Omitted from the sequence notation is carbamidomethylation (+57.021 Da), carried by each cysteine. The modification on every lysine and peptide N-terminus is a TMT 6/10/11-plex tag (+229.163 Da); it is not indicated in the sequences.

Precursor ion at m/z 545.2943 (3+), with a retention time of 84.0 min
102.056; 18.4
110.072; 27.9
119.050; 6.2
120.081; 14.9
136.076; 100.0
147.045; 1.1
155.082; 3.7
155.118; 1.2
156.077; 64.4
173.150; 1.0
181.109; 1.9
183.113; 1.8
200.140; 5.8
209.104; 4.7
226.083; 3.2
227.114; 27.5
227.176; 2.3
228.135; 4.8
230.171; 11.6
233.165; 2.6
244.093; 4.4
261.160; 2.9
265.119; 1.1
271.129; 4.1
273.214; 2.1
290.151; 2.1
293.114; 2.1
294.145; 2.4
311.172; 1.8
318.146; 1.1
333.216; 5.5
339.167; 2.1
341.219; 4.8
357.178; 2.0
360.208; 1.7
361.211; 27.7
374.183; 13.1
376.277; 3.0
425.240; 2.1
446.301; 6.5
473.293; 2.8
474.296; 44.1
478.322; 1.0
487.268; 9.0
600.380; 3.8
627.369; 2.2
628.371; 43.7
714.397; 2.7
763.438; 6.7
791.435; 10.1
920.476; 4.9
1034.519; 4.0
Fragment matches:
102.056 → imm E
110.072 → imm H
120.081 → imm F
136.076 → imm Y
155.082 → PG internal
156.077 → y1+
200.140 → NL-CO internal
209.104 → y2-H2O+
226.083 → EN-H2O internal
227.114 → y2+
227.176 → LL internal
228.135 → NL internal
230.171 → whole tag
233.165 → LF-CO internal
244.093 → EN internal
261.160 → LF internal
265.119 → YE-CO internal
293.114 → YE internal
318.146 → PGY internal
333.216 → a1+
339.167 → ENL-H2O internal
341.219 → NLL internal
357.178 → ENL internal
361.211 → b1+
374.183 → y3+
446.301 → a2+
474.296 → b2+
487.268 → y4+
628.371 → b4+
714.397 → y6+
763.438 → a5+
791.435 → b5+
920.476 → b6+
1034.519 → b7+
Putative peptide: MLPGYENLLFAH
Reliability: almost certain
Close rivals: none close
Calculated monoisotopic mass: 1632.8537 Da
Precursor error: +4.5 ppm
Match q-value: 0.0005
Source protein: Phospholipase B-like (PLBD1, A0A669C6S2)
Termini: one end was not made by the enzyme
Order not shown by the fragments: P3-G4

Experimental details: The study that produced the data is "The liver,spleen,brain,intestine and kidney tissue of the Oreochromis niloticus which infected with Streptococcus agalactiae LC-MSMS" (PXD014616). organism=Oreochromis niloticus niloticus. Recorded for this sample: fraction: 5. Cleaved with trypsin. Which instrument and fragmentation? Q Exactive and HCD.